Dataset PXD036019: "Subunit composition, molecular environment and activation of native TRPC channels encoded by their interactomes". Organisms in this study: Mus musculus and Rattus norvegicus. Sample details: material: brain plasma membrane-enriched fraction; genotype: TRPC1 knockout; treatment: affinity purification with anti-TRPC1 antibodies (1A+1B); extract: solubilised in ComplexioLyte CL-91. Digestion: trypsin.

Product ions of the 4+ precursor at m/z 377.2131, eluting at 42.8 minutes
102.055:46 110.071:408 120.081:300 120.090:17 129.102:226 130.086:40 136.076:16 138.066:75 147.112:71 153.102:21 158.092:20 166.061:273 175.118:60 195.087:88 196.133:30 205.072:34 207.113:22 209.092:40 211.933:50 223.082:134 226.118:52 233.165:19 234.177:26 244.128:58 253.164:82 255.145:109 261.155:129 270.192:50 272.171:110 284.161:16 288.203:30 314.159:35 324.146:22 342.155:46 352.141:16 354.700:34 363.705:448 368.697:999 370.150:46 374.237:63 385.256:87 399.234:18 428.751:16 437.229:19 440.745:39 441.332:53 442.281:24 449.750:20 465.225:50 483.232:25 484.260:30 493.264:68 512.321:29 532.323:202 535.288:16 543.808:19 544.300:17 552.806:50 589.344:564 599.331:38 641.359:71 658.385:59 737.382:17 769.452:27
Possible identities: {"LRLEEKESFLNK": 0.99}
PTMs: none; Mass error: -1.1 ppm; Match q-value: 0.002; Neutral mass: 1504.823 Da; Order not shown by the fragments: L1-R2, L3-E4
Fragment ions:
imm F: 120.081
y1-18: 129.102
y2: 261.155
b2-17: 253.164
y1: 147.112
b5: 641.359
b8(2+): 493.264
y3: 374.237
y2-17: 244.128
b2: 270.192
imm E: 102.055
y1-17: 130.086
b7-18(2+): 440.745
b8-18(2+): 484.260
b4: 512.321
b6: 769.452
b7(2+): 449.750
y6: 737.382